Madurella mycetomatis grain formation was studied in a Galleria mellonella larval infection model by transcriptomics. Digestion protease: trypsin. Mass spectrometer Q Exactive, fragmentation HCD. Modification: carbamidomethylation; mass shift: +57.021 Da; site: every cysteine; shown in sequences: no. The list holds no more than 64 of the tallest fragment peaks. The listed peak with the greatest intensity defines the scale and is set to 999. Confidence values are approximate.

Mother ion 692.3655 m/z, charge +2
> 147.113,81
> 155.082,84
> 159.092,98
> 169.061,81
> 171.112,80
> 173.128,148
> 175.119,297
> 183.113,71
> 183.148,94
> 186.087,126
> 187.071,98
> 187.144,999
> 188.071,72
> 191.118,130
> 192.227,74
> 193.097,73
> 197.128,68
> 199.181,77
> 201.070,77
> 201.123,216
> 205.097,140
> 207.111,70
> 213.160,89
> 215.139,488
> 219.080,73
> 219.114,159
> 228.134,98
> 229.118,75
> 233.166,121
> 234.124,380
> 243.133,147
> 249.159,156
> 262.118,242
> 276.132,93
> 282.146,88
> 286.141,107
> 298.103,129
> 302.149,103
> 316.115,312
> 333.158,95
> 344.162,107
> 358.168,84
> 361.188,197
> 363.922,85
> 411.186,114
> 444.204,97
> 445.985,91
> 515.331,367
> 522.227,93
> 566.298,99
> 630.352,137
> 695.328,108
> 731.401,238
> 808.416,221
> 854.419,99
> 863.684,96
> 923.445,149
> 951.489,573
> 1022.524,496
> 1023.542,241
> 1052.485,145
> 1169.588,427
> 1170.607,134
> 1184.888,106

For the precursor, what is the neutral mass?
1382.716 Da [(m/z − 1.00728) × 2].

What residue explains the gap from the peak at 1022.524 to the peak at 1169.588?
A gap of 147.064 fits phenylalanine (F), residue mass 147.068.

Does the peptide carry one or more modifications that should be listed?
Nope.

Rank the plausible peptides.
TLFAGYTDNIIR
Reliability: very high

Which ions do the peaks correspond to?
175.12 y1; 515.33 y4; 630.35 y5; 731.40 y6; 951.49 y8; 1022.52 y9; 1169.59 y10; 215.14 b2; 197.13 b2-H2O; 187.14 a2; 276.13 int. FAG

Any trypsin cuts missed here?
Missed sites: 0.